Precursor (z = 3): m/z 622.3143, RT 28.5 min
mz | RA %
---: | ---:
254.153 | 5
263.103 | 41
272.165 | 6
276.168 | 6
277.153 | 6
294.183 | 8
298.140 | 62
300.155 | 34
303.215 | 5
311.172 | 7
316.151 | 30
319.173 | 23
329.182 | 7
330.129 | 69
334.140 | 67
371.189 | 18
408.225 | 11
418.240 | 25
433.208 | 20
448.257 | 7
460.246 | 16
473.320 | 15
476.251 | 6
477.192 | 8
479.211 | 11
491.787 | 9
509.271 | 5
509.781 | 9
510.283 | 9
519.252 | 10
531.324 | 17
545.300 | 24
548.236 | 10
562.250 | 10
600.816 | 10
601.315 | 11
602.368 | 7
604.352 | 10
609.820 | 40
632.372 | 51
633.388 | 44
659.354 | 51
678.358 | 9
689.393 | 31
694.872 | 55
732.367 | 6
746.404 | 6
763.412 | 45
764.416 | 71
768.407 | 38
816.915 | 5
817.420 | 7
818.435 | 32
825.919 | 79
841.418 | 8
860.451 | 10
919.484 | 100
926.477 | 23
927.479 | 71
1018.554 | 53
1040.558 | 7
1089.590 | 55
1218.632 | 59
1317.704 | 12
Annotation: [(263.103, "int. DF"), (300.155, "int. AVE"), (303.215, "y2"), (330.129, "b3"), (334.140, "int. DFA"), (433.208, "int. VDFA"), (460.246, "y8 2+"), (473.320, "y4"), (509.781, "y9 2+"), (510.283, "y9 2+ isotope"), (545.300, "y10 2+"), (548.236, "b5"), (600.816, "y11-H2O 2+"), (601.315, "y11-H2O 2+ isotope"), (602.368, "y5"), (609.820, "y11 2+"), (659.354, "y12 2+"), (689.393, "y6"), (694.872, "y13 2+"), (768.407, "y14 2+"), (816.915, "y15-H2O 2+"), (817.420, "y15-H2O 2+ isotope"), (818.435, "y7"), (825.919, "y15 2+"), (919.484, "y8"), (1018.554, "y9"), (1089.590, "y10"), (1218.632, "y11"), (1317.704, "y12")]
Sequence: DVDFAVEAVTESEGLKR (99%)
Modifications: none | Theoretical neutral mass: 1863.9214 Da | Mass error: -0.2 ppm | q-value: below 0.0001 | Protein: 3-hydroxybutyryl-CoA dehydrogenase (mmgB, Q1D5U1) | Taxon: Myxococcus xanthus | Precursor neutral mass: 1863.921 Da | Residues whose order the peaks leave open: D1-V2, G14-L15, K16-R17
Likely interfering peptide: DSLYMTIVGSR/2 at m/z 621.31, with b3 316.151, y3 319.173, y4 418.240, b4 479.211, y5 531.324, y6 632.372, y7 763.412, y8 926.477

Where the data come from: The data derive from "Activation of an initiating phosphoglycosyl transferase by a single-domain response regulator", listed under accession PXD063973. This sample is of Myxococcus xanthus DK 1622 origin. Sample conditions: strain: DK1622 background; material: cells. The protease used was trypsin. Acquisition details: instrument Orbitrap Exploris 480, fragmentation HCD.